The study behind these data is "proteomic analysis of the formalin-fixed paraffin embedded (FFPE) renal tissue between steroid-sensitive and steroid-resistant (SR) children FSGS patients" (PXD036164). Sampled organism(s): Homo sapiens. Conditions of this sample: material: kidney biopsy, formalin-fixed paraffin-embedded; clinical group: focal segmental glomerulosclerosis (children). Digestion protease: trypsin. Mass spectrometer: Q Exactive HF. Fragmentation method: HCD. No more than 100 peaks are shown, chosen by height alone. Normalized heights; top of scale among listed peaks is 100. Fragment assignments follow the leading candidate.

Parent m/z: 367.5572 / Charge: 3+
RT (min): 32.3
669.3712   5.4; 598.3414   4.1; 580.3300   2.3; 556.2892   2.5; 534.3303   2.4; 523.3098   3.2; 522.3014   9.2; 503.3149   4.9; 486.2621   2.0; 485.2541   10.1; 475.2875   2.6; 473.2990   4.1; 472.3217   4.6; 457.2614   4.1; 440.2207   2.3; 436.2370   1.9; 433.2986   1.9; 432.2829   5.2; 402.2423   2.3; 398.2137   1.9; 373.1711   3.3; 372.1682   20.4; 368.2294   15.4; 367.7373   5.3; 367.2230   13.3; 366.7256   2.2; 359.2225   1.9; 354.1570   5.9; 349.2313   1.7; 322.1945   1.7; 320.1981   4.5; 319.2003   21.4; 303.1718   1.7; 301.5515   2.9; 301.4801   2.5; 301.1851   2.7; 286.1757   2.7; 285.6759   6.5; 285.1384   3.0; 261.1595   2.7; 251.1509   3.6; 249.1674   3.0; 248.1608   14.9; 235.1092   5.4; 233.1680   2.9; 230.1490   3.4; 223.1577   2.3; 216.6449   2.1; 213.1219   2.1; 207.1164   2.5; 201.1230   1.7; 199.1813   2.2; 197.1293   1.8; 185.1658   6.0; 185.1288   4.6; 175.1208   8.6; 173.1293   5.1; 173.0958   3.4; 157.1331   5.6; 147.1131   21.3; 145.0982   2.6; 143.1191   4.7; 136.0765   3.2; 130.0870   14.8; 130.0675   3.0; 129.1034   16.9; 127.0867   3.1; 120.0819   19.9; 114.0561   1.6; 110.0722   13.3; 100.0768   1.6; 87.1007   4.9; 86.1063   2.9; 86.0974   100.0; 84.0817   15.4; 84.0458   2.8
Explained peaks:
84.0817 imm(K-NH3)
86.0974 imm(L/I)
87.1007 imm(L/I) isotope
110.0722 imm(H)
120.0819 imm(F)
129.1034 y1-H2O+
130.0870 y1-NH3+
147.1131 y1+
157.1331 internal LA-CO
185.1288 internal LA
207.1164 a2+
216.6449 y4++
223.1577 internal HI-CO
230.1490 y2-H2O+
235.1092 b2+
248.1608 y2+
251.1509 internal HI
286.1757 internal IAT
301.1851 y3-H2O+
319.2003 y3+
354.1570 b3-H2O+
372.1682 b3+
373.1711 b3+ isotope
432.2829 y4+
485.2541 b4+
486.2621 b4+ isotope
503.3149 y5+
580.3300 b5-H2O+
598.3414 b5+
669.3712 b6+
Candidates, best first:
1. SFHILAIATK (confidence 0.99)
Mods: none | Elemental formula: C52H85N13O13 | Error: +9.8 ppm | Explained intensity: 67% | Backbone bonds with an ion: 8 of 9 | Organism: Homo sapiens | Neutral mass: 1099.650 Da